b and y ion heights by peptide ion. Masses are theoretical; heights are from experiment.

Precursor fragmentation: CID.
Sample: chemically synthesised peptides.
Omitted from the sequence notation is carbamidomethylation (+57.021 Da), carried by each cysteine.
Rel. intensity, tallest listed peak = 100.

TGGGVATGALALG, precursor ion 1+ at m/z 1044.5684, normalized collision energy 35
544.273 <1> b7
602.351 <4> y7
672.331 <4> b9
673.388 <3> y8
785.415 <17> b10
856.452 <45> b11
969.536 <100> b12

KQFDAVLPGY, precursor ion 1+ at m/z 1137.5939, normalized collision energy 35
404.229 <1> b3
519.256 <7> b4
590.293 <4> b5
689.362 <18> b6
802.446 <100> b7
881.440 <1> y8
899.499 <8> b8
956.520 <10> b9

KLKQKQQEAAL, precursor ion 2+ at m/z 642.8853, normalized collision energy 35
274.176 <2> y3
370.281 <2> b3
403.219 <4> y4
441.780 <2> b7 2+
498.340 <5> b4
506.301 <14> b8 2+
522.296 <7> y9 2+
531.277 <2> y5
541.819 <49> b9 2+
577.338 <100> b10 2+
578.838 <25> y10 2+
626.435 <4> b5
754.493 <6> b6
787.431 <8> y7
882.552 <2> b7
915.489 <8> y8
1043.584 <5> y9
1156.668 <2> y10

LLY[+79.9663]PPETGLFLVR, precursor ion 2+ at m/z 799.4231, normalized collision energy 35
387.271 <2> y3
470.205 <51> b3
516.298 <5> y9 2+
534.340 <4> y4
564.824 <58> y10 2+
567.258 <3> b4
664.311 <1> b5
686.339 <29> y11 2+
704.445 <5> y6
742.881 <2> y12 2+
805.493 <6> y7
894.401 <2> b7
934.536 <2> y8
1031.588 <10> y9
1064.506 <2> b9
1128.641 <100> y10
1211.575 <1> b10
1371.671 <7> y11
1423.727 <2> b12

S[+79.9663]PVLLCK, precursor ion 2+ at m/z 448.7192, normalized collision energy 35
147.113 <10> y1
265.058 <17> b2
267.159 <6> y4 2+
307.143 <19> y2
316.694 <2> y5 2+
364.127 <75> b3
365.220 <20> y6 2+
420.228 <100> y3
477.211 <43> b4
533.312 <94> y4
590.295 <10> b5
632.380 <34> y5
729.433 <5> y6
750.326 <16> b6